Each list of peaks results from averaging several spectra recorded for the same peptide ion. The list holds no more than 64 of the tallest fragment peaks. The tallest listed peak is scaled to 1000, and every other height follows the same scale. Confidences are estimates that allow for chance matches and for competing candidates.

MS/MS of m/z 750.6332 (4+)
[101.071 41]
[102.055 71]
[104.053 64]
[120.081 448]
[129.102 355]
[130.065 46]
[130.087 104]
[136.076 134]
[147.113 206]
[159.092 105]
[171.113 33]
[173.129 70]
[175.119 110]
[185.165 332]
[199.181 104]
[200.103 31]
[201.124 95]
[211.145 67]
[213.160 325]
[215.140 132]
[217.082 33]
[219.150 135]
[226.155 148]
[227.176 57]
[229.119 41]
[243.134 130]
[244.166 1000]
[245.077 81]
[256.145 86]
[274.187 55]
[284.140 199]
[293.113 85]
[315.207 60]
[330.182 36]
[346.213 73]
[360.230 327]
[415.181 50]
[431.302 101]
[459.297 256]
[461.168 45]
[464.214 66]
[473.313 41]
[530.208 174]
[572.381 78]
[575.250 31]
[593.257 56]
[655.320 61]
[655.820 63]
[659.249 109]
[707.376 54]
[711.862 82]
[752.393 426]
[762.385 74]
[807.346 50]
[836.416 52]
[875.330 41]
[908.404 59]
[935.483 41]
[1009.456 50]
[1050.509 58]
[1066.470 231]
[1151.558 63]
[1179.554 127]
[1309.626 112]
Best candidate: IVFVIPWMDEFSIIGTTDVEYKGDPK - very high, 99%
Calculated mass: 2998.5038 Da; Protein match: Aerobic glycerol-3-phosphate dehydrogenase (glpD, P13035); Position in protein: 255-280; Order taken from the database: I1-V2, P6-I13, G15-T16, Y21-D24
Assigned peaks:
147.113 y_1
244.166 y_2
707.376 y_6
836.416 y_7
935.483 y_8
1050.509 y_9
1151.558 y_10
1309.626 y_12
655.320 y_12^2
711.862 y_13^2
213.160 b_2
360.230 b_3
459.297 b_4
572.381 b_5
129.102 y_1-18
130.087 y_1-17
226.155 y_2-18
185.165 a_2
431.302 a_4
171.113 internal-IG
173.129 internal-SI-28
199.181 internal-II-28
201.124 internal-SI
211.145 internal-IP
217.082 internal-TD
227.176 internal-II
229.119 internal-VE
245.077 internal-DE
256.145 internal-PW-28
284.140 internal-PW
293.113 internal-EY
346.213 internal-VFV
415.181 internal-PWM
464.214 internal-YKGD
530.208 internal-PWMD
659.249 internal-PWMDE
102.055 E immonium
104.053 M immonium
120.081 F immonium
136.076 Y immonium
159.092 W immonium
655.820 y_12^2+i

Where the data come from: The sample was sourced from Escherichia coli. Method used for fragmentation: HCD.